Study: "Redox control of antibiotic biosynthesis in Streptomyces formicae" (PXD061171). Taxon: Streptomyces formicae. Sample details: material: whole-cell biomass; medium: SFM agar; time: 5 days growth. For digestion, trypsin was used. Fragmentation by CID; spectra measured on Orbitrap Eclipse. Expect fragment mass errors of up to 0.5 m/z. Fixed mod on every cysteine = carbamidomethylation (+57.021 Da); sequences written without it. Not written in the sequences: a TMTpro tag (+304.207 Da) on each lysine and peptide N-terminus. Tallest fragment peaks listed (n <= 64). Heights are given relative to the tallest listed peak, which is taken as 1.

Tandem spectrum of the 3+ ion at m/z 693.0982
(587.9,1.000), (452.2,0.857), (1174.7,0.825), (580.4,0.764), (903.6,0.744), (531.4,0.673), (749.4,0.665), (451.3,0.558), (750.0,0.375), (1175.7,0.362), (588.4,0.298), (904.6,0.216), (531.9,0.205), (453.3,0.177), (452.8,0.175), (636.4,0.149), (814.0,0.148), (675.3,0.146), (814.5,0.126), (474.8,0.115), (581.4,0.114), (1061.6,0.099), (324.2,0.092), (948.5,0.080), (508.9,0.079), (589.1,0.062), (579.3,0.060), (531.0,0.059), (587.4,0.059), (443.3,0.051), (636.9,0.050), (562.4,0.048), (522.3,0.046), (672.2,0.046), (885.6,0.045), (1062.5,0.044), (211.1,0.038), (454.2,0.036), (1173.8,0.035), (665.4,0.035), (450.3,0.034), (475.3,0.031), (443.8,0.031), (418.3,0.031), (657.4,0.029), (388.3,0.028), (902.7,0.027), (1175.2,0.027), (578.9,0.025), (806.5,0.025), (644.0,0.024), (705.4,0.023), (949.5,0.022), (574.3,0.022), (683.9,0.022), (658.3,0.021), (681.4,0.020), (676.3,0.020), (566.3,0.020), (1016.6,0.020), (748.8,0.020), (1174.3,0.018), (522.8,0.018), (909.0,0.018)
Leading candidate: ISSIQDLLPLLEK
Chance of being right: 0.99
Modifications: only the fixed ones
Chemical formula: C83[13C]14H167N17[15N]4O27
Calculated mass: 2076.2691 Da
Matched intensity: 72%
Bond coverage: 8 of 12
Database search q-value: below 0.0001
Taxon: Streptomyces formicae
Ions assigned:
* 451.3 = y1
* 580.4 = y2
* 806.5 = y4
* 903.6 = y5
* 452.2 = y5^2
* 1016.6 = y6
* 508.9 = y6^2
* 418.3 = b1
* 705.4 = b4
* 948.5 = b6
* 474.8 = b6^2
* 1061.6 = b7
* 531.4 = b7^2
* 1174.7 = b8
* 587.9 = b8^2
* 636.4 = b9^2
* 749.4 = b11^2
* 814.0 = b12^2
* 562.4 = y2-18
* 885.6 = y5-18
* 574.3 = b3-18
* 522.3 = b7-18^2
* 578.9 = b8-18^2
* 581.4 = y2 iso1
* 904.6 = y5 iso1
* 949.5 = b6 iso1
* 1062.5 = b7 iso1